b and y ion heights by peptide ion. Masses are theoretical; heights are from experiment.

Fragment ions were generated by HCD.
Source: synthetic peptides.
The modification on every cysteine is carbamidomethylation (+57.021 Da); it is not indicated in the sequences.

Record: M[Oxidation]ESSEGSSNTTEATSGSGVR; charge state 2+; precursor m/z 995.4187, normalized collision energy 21
MZ=175.119|INT=309 y_1
MZ=277.085|INT=496 b_2
MZ=331.209|INT=362 y_3
MZ=364.117|INT=338 b_3
MZ=418.241|INT=154 y_4
MZ=475.262|INT=383 y_5
MZ=562.294|INT=1000 y_6
MZ=580.192|INT=403 b_5
MZ=637.213|INT=174 b_6
MZ=663.342|INT=677 y_7
MZ=724.245|INT=240 b_7
MZ=734.379|INT=959 y_8
MZ=811.277|INT=166 b_8
MZ=857.380|INT=573 y_18²⁺
MZ=863.422|INT=597 y_9
MZ=964.469|INT=571 y_10
MZ=1026.368|INT=259 b_10
MZ=1065.517|INT=363 y_11
MZ=1127.416|INT=175 b_11
MZ=1179.560|INT=317 y_12
MZ=1256.458|INT=412 b_12
MZ=1266.592|INT=532 y_13
MZ=1327.495|INT=327 b_13
MZ=1353.624|INT=164 y_14
MZ=1410.646|INT=764 y_15
MZ=1428.543|INT=263 b_14
MZ=1539.688|INT=257 y_16
MZ=1626.720|INT=309 y_17
MZ=1713.752|INT=140 y_18

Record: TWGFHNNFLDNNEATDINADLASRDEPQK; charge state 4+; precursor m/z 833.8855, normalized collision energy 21
MZ=147.113|INT=7 y_1
MZ=288.134|INT=129 b_2
MZ=345.156|INT=15 b_3
MZ=372.224|INT=41 y_3
MZ=429.188|INT=16 b_7²⁺
MZ=492.224|INT=8 b_4
MZ=501.267|INT=42 y_4
MZ=502.722|INT=81 b_8²⁺
MZ=522.278|INT=20 y_9²⁺
MZ=559.264|INT=62 b_9²⁺
MZ=581.955|INT=9 y_16³⁺
MZ=615.310|INT=18 y_11²⁺
MZ=616.294|INT=9 y_5
MZ=616.778|INT=101 b_10²⁺
MZ=629.283|INT=16 b_5
MZ=662.984|INT=17 y_18³⁺
MZ=672.331|INT=121 y_12²⁺
MZ=673.799|INT=70 b_11²⁺
MZ=700.998|INT=39 y_19³⁺
MZ=728.873|INT=130 y_13²⁺
MZ=730.821|INT=154 b_12²⁺
MZ=739.340|INT=23 y_20³⁺
MZ=743.326|INT=18 b_6
MZ=777.035|INT=21 y_21³⁺
MZ=786.387|INT=258 y_14²⁺
MZ=795.342|INT=311 b_13²⁺
MZ=830.861|INT=84 b_14²⁺
MZ=836.910|INT=669 y_15²⁺
MZ=857.369|INT=31 b_7
MZ=872.429|INT=1000 y_16²⁺
MZ=881.384|INT=17 b_15²⁺
MZ=936.950|INT=310 y_17²⁺
MZ=938.898|INT=21 b_16²⁺
MZ=993.972|INT=142 y_18²⁺
MZ=996.795|INT=10 y_26³⁺
MZ=1004.437|INT=127 b_8
MZ=1015.803|INT=121 y_27³⁺
MZ=1050.993|INT=89 y_19²⁺
MZ=1108.507|INT=186 y_20²⁺
MZ=1117.521|INT=102 b_9
MZ=1165.049|INT=30 y_21²⁺
MZ=1232.548|INT=69 b_10
MZ=1346.591|INT=31 b_11

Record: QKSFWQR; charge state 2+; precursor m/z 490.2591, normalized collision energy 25
MZ=175.119|INT=99 y_1
MZ=257.161|INT=22 b_2
MZ=303.178|INT=148 y_2
MZ=344.193|INT=26 b_3
MZ=426.230|INT=108 y_6²⁺
MZ=489.257|INT=311 y_3
MZ=636.325|INT=221 y_4
MZ=723.357|INT=1000 y_5
MZ=805.399|INT=6 b_6
MZ=851.452|INT=26 y_6

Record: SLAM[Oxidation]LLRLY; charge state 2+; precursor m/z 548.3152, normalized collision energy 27
MZ=182.081|INT=148 y_1
MZ=201.123|INT=583 b_2
MZ=272.160|INT=248 b_3
MZ=295.165|INT=175 y_2
MZ=401.236|INT=338 b_7²⁺
MZ=412.739|INT=115 y_6²⁺
MZ=419.196|INT=169 b_4
MZ=448.257|INT=575 y_7²⁺
MZ=451.266|INT=438 y_3
MZ=457.778|INT=38 b_8²⁺
MZ=504.799|INT=65 y_8²⁺
MZ=532.280|INT=102 b_5
MZ=564.350|INT=514 y_4
MZ=645.364|INT=38 b_6
MZ=677.434|INT=666 y_5
MZ=801.465|INT=271 b_7
MZ=824.470|INT=507 y_6
MZ=895.507|INT=1000 y_7
MZ=914.549|INT=124 b_8
MZ=1008.591|INT=7 y_8

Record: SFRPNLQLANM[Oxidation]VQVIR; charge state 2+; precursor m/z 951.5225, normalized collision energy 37
MZ=175.119|INT=1000 y_1
MZ=235.108|INT=303 b_2
MZ=288.203|INT=179 y_2
MZ=391.209|INT=837 b_3
MZ=514.288|INT=152 b_9²⁺
MZ=515.330|INT=189 y_4
MZ=614.398|INT=171 y_5
MZ=843.447|INT=317 b_7
MZ=956.531|INT=239 b_8
MZ=1027.568|INT=348 b_9
MZ=1141.611|INT=152 b_10

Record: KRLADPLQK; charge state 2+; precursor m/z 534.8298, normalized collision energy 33
MZ=147.113|INT=148 y_1
MZ=275.171|INT=123 y_2
MZ=285.203|INT=22 b_2
MZ=292.679|INT=18 b_5²⁺
MZ=341.206|INT=30 b_6²⁺
MZ=388.255|INT=29 y_3
MZ=397.748|INT=63 b_7²⁺
MZ=461.777|INT=55 b_8²⁺
MZ=469.325|INT=23 b_4
MZ=470.782|INT=11 y_8²⁺
MZ=485.308|INT=492 y_4
MZ=584.352|INT=1000 b_5
MZ=681.404|INT=45 b_6
MZ=784.456|INT=14 y_7
MZ=794.488|INT=252 b_7
MZ=922.547|INT=119 b_8
MZ=940.557|INT=19 y_8

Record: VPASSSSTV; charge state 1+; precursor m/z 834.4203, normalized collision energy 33
MZ=197.128|INT=619 b_2
MZ=219.134|INT=152 y_2
MZ=268.166|INT=438 b_3
MZ=306.166|INT=72 y_3
MZ=355.198|INT=492 b_4
MZ=393.198|INT=31 y_4
MZ=442.230|INT=269 b_5
MZ=480.230|INT=48 y_5
MZ=529.262|INT=188 b_6
MZ=567.262|INT=139 y_6
MZ=616.294|INT=134 b_7
MZ=638.299|INT=38 y_7
MZ=717.341|INT=272 b_8
MZ=735.352|INT=1000 y_8

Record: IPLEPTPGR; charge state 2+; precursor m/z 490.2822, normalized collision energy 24
MZ=175.119|INT=5 y_1
MZ=211.144|INT=158 b_2
MZ=232.140|INT=1 y_2
MZ=264.150|INT=28 y_5²⁺
MZ=324.228|INT=39 b_3
MZ=328.672|INT=4 y_6²⁺
MZ=329.193|INT=14 y_3
MZ=385.214|INT=7 y_7²⁺
MZ=430.241|INT=7 y_4
MZ=433.740|INT=1000 y_8²⁺
MZ=453.271|INT=163 b_4
MZ=527.294|INT=437 y_5
MZ=550.324|INT=1 b_5
MZ=651.371|INT=5 b_6
MZ=656.336|INT=130 y_6
MZ=769.420|INT=162 y_7
MZ=805.445|INT=2 b_8
MZ=866.473|INT=54 y_8

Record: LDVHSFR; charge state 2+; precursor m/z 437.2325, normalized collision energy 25
MZ=175.119|INT=49 y_1
MZ=229.118|INT=241 b_2
MZ=273.643|INT=555 y_4²⁺
MZ=322.187|INT=60 y_2
MZ=323.177|INT=1000 y_5²⁺
MZ=328.187|INT=30 b_3
MZ=380.690|INT=502 y_6²⁺
MZ=409.219|INT=508 y_3
MZ=465.246|INT=76 b_4
MZ=546.278|INT=593 y_4
MZ=552.278|INT=22 b_5
MZ=645.347|INT=297 y_5
MZ=699.346|INT=5 b_6
MZ=760.374|INT=269 y_6

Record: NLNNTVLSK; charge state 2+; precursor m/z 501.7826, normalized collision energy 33
MZ=147.113|INT=181 y_1
MZ=228.134|INT=386 b_2
MZ=234.145|INT=515 y_2
MZ=342.177|INT=68 b_3
MZ=347.229|INT=604 y_3
MZ=388.219|INT=6 y_7²⁺
MZ=444.761|INT=28 y_8²⁺
MZ=446.297|INT=211 y_4
MZ=456.220|INT=12 b_4
MZ=547.345|INT=196 y_5
MZ=557.268|INT=15 b_5
MZ=656.336|INT=5 b_6
MZ=661.388|INT=326 y_6
MZ=775.431|INT=1000 y_7
MZ=888.515|INT=70 y_8

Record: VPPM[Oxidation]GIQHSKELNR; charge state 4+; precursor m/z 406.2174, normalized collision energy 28
MZ=175.119|INT=49 y_1
MZ=197.128|INT=101 b_2
MZ=289.162|INT=43 y_2
MZ=295.163|INT=22 y_7³⁺
MZ=330.195|INT=22 y_5²⁺
MZ=373.711|INT=103 y_6²⁺
MZ=394.551|INT=14 y_10³⁺
MZ=402.246|INT=68 y_3
MZ=441.217|INT=6 b_4
MZ=442.241|INT=184 y_7²⁺
MZ=443.563|INT=12 y_11³⁺
MZ=475.914|INT=1000 y_12³⁺
MZ=482.239|INT=5 b_9²⁺
MZ=506.270|INT=73 y_8²⁺
MZ=508.265|INT=441 y_13³⁺
MZ=531.289|INT=113 y_4
MZ=546.287|INT=10 b_10²⁺
MZ=591.323|INT=230 y_10²⁺
MZ=610.808|INT=8 b_11²⁺
MZ=611.322|INT=14 b_6
MZ=659.383|INT=97 y_5
MZ=664.841|INT=137 y_11²⁺
MZ=713.367|INT=66 y_12²⁺
MZ=746.416|INT=110 y_6
MZ=883.474|INT=25 y_7
MZ=1011.533|INT=6 y_8